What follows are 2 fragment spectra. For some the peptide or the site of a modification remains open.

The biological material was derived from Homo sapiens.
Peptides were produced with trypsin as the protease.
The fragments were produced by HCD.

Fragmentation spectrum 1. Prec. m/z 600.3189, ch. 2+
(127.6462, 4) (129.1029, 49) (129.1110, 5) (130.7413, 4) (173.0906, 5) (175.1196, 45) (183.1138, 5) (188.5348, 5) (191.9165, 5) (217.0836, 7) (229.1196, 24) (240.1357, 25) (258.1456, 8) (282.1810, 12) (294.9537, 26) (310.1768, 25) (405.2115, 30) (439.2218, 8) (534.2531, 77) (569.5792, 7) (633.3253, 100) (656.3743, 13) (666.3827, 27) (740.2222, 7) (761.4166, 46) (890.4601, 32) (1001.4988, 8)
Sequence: (pyro)-QVVEKVETER
Assignment confidence: almost certain
Mods: cyclisation to pyroglutamate on the N-terminus
Theoretical neutral mass: 1198.6194 Da
Fragment assignments: 175.1196 = y1, 183.1138 = a2, 229.1196 = int(VE), 240.1357 = int(EK-H2O), 258.1456 = int(EK), 282.1810 = a3, 310.1768 = b3, 405.2115 = y3, 439.2218 = b4, 534.2531 = y4, 633.3253 = y5, 666.3827 = b6, 761.4166 = y6, 890.4601 = y7

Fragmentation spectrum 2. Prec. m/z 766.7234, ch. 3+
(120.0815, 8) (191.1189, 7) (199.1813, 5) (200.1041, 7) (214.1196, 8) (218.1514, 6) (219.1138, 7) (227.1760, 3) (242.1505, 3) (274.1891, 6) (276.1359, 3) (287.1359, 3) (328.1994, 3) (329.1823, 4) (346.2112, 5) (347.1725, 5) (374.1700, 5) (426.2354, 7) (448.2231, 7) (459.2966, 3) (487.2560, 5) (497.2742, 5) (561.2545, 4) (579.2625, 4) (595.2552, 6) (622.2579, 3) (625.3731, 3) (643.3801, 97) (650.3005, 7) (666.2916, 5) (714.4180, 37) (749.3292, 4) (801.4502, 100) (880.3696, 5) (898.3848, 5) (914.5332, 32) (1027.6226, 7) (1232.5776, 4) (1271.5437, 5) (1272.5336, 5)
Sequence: AFQTM(ox)ATMSSAQLISAPSLQAK
Assignment confidence: about even
Next best: AFQTMATM(ox)SSAQLISAPSLQAK, about even
Fragment assignments (best match): 120.0815 = imm. F, 191.1189 = a2, 199.1813 = int(LI-CO), 200.1041 = int(AQ), 218.1514 = y2, 219.1138 = b2, 227.1760 = int(LI), 242.1505 = int(QL), 276.1359 = int(FQ), 287.1359 = int(SAQ), 328.1994 = y3-H2O, 329.1823 = y3-NH3, 346.2112 = y3, 347.1725 = b3, 374.1700 = int(SSAQ), 426.2354 = int(PSLQ), 448.2231 = b4, 459.2966 = y4, 497.2742 = int(PSLQA), 595.2552 = b5, 625.3731 = y6-H2O, 643.3801 = y6, 666.2916 = b6, 714.4180 = y7, 749.3292 = b7-H2O, 801.4502 = y8, 880.3696 = b8-H2O, 898.3848 = b8, 914.5332 = y9, 1027.6226 = y10, 1271.5437 = b12